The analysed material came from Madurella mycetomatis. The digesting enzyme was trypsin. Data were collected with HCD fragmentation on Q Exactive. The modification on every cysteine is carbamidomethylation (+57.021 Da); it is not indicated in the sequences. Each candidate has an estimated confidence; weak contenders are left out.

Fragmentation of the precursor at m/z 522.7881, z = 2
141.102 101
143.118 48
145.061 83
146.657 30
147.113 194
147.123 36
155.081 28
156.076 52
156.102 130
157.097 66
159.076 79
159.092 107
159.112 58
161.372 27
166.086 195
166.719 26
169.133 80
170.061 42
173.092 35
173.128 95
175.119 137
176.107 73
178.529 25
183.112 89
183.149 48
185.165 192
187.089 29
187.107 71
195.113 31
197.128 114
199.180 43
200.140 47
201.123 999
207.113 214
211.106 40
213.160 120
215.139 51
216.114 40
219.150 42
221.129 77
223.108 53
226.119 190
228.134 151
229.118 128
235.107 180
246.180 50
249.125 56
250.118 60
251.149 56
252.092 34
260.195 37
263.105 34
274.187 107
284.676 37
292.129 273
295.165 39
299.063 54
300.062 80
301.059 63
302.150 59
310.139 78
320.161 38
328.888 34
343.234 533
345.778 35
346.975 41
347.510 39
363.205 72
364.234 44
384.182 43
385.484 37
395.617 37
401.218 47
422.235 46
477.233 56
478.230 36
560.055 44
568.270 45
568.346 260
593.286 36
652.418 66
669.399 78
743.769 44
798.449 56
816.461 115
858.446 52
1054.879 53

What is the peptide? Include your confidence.
DIFTPQPVK 99%

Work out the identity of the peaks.
- 147.113: y1
- 201.123: a2
- 211.106: b2-H2O
- 229.118: b2
- 246.180: y2
- 284.676: y5²⁺
- 343.234: y3
- 477.233: b4
- 568.346: y5
- 669.399: y6
- 798.449: y7-H2O
- 816.461: y7

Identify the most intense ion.
m/z 201.123 is labelled a2, which refers to the first 2 residues (DI), charge 1+, minus CO.

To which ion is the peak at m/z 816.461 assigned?
The signal at m/z 816.461 corresponds to y7, namely the last 7 residues (FTPQPVK), charge 1+.